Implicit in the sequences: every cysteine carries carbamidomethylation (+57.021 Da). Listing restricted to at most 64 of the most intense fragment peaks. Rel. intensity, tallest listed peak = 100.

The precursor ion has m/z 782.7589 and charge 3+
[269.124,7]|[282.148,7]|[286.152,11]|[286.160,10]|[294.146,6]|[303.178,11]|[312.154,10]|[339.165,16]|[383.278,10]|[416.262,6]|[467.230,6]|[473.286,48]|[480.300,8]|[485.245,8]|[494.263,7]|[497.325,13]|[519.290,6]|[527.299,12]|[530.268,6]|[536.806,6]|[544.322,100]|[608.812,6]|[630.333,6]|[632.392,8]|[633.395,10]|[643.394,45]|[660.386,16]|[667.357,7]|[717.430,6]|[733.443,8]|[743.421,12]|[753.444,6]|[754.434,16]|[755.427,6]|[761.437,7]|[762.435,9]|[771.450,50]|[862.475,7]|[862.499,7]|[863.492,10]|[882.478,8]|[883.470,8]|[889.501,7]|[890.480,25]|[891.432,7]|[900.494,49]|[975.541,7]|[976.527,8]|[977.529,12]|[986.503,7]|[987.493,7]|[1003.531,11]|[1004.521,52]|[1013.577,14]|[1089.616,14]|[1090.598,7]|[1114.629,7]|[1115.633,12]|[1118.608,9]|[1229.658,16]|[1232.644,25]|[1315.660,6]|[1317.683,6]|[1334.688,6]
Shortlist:
* LLRNYTQ[Deamidated]NIDTLEQVAGIQR 0.80
* LLRNYTQN[Deamidated]IDTLEQVAGIQR 0.15
The fragments leave the site open.
Taxon: Homo sapiens | Precursor neutral mass: 2345.255 Da
Fragment ions (first sequence): 286.152 -> y2-NH3, 303.178 -> y2, 383.278 -> b3, 416.262 -> y3, 473.286 -> y4, 480.300 -> b4-NH3, 497.325 -> b4, 527.299 -> y5-NH3, 544.322 -> y5, 632.392 -> a5, 643.394 -> y6, 660.386 -> b5, 733.443 -> a6, 743.421 -> b6-H2O, 754.434 -> y7-NH3, 761.437 -> b6, 771.450 -> y7, 882.478 -> y8-H2O, 883.470 -> y8-NH3, 890.480 -> b7, 900.494 -> y8, 976.527 -> a8, 986.503 -> b8-H2O, 987.493 -> b8-NH3, 1004.521 -> b8, 1013.577 -> y9, 1114.629 -> y10, 1229.658 -> y11, 1232.644 -> b10, 1315.660 -> b11-H2O

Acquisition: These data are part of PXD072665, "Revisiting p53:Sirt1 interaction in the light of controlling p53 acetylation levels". Species sampled: Homo sapiens. The sample: material: recombinant Sirt1; treatment: DSBU cross-linking; extract: AspN and trypsin digest. The protein sample was treated with trypsin for digestion.